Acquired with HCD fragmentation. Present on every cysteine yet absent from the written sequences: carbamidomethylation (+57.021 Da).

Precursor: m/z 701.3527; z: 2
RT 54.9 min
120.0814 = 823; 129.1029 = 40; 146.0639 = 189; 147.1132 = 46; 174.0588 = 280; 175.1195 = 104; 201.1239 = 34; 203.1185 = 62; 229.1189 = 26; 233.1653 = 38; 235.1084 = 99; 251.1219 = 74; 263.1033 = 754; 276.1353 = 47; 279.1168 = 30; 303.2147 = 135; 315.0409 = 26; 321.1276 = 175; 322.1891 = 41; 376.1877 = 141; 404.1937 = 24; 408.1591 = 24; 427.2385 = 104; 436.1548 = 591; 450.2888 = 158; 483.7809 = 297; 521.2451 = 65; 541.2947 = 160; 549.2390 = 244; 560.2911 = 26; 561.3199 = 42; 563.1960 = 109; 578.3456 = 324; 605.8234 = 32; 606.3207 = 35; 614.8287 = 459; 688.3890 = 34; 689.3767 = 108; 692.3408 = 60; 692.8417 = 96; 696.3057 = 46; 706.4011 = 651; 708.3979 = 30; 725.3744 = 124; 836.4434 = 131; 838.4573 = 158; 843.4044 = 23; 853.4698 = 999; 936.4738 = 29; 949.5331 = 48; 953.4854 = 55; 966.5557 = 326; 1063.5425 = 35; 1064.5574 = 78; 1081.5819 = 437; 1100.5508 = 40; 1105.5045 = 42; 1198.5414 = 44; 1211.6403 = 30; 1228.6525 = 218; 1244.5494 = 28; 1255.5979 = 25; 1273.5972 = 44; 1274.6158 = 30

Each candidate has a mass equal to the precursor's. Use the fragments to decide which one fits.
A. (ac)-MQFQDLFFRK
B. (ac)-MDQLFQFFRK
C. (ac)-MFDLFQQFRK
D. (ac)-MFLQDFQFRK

C, sequence (ac)-MFDLFQQFRK. Match counts for b and y ions: 7 for A, 7 for B, 18 for C and 11 for D.

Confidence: 99%
Peak identities: 853.4698 (y6) | 120.0814 (imm F) | 263.1033 (int. FD) | 706.4011 (y5) | 436.1548 (b3) | 614.8287 (y9²⁺) | 1081.5819 (y8) | 966.5557 (y7) | 578.3456 (y4) | 483.7809 (y7²⁺) | 174.0588 (b1) | 549.2390 (b4) | 1228.6525 (y9) | 146.0639 (a1) | 321.1276 (b2) | 541.2947 (y8²⁺) | 376.1877 (int. FDL) | 303.2147 (y2) | 836.4434 (y6-NH3) | 689.3767 (y5-NH3) | 427.2385 (y6²⁺) | 235.1084 (int. FD-CO) | 692.8417 (parent-NH3²⁺) | 1064.5574 (y8-NH3) | 521.2451 (a4) | 949.5331 (y7-NH3) | 276.1353 (int. FQ) | 147.1132 (y1) | 696.3057 (b5) | 561.3199 (y4-NH3) | 129.1029 (y1-H2O) | 606.3207 (y9-NH3²⁺) | 201.1239 (int. DL-CO) | 605.8234 (y9-H2O²⁺) | 229.1189 (int. DL) | 1255.5979 (b9) | 408.1591 (a3) | 404.1937 (int. FQQ)